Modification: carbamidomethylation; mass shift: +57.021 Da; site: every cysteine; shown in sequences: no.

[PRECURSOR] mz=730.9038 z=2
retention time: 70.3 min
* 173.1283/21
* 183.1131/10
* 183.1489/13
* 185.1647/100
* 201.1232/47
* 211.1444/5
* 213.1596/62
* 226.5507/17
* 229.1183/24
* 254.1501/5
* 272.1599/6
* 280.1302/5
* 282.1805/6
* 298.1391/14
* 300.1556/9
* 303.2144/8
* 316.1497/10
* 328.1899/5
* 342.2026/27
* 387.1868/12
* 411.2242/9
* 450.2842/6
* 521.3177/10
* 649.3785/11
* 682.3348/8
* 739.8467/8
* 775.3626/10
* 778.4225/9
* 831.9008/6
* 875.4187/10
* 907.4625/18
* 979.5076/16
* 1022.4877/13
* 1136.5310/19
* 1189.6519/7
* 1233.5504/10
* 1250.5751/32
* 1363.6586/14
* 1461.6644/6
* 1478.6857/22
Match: GTLPISYPSDVLAK
Posterior probability: 60%
Also possible: n/a
Ions assigned: 201.1232 [y(2)-NH3] | 254.1501 [b(3)-H2O] | 272.1599 [b(3)] | 979.5076 [y(9)] | 1189.6519 [y(11)]
Likely also present: IVEVSLADLNNDEEQAFRK (3+, m/z 730.71): 213.1596 [b(2)] | 303.2144 [y(2)] | 342.2026 [b(3)] | 450.2842 [y(3)] | 521.3177 [y(4)] | 649.3785 [y(5)] | 778.4225 [y(6)] | 907.4625 [y(7)] | 1022.4877 [y(8)] | 1136.5310 [y(9)] | 1250.5751 [y(10)] | 1363.6586 [y(11)] | 1478.6857 [y(12)]

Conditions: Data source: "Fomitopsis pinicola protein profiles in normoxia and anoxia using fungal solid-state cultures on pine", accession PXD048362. Species: Fomitopsis pinicola. For digestion, trypsin was used. Note that the instrument was Orbitrap Exploris 480.